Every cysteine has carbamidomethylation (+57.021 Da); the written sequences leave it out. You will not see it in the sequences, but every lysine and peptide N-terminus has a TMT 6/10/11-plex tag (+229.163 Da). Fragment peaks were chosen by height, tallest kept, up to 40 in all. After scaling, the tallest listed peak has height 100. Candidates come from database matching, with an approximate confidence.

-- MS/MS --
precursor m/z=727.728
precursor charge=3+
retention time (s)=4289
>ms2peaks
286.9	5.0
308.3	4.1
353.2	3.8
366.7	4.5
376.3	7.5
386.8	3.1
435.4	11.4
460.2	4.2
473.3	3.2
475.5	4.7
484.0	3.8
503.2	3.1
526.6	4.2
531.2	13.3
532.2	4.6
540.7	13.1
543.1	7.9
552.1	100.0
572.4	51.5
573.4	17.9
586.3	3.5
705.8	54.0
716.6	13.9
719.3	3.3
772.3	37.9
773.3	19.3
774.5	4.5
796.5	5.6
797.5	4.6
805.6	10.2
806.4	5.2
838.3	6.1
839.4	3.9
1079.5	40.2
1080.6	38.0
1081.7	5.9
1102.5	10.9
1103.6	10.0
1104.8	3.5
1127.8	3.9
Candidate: QNNWPPLPSWCPVK
Reliability: 99%
Mods: only the fixed ones
Share of listed intensity explained: 76%
Cleavages seen: 8 of 13
Source protein: Secretory carrier-associated membrane protein 2 (SCAMP2, O15127)
Position in protein: 117-130
Observed mass: 2180.162 Da
Stretches of unproven order: Q1-N3, P6-L7, S9-W10, P12-V13
Annotation:
- 286.9: y3(2+)
- 366.7: y4(2+)
- 376.3: y1
- 435.4: b5(2+)
- 503.2: y6(2+)
- 531.2: b7-H2O(2+)
- 540.7: b7(2+)
- 552.1: y7(2+)
- 572.4: y3
- 573.4: y3 13C
- 586.3: b3
- 705.8: y10(2+)
- 716.6: b10-H2O(2+)
- 772.3: b4
- 773.3: b4 13C
- 796.5: b11-H2O(2+)
- 805.6: b11(2+)
- 1079.5: b7
- 1102.5: y7

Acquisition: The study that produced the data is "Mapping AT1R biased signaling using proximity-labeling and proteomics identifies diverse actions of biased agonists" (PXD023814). Sampled organism(s): Homo sapiens. Sample conditions: material: cells (streptavidin-enriched proximity-labeled proteins); genotype: doxycycline-inducible AT1R-APEX overexpression; extract: biotin-streptavidin enrichment; method: TMT multiplexed labeling, Orbitrap. Proteins were cut into peptides with trypsin. The experiment used CID for fragmentation. Fragment masses are of low resolution, good to about 0.5 m/z.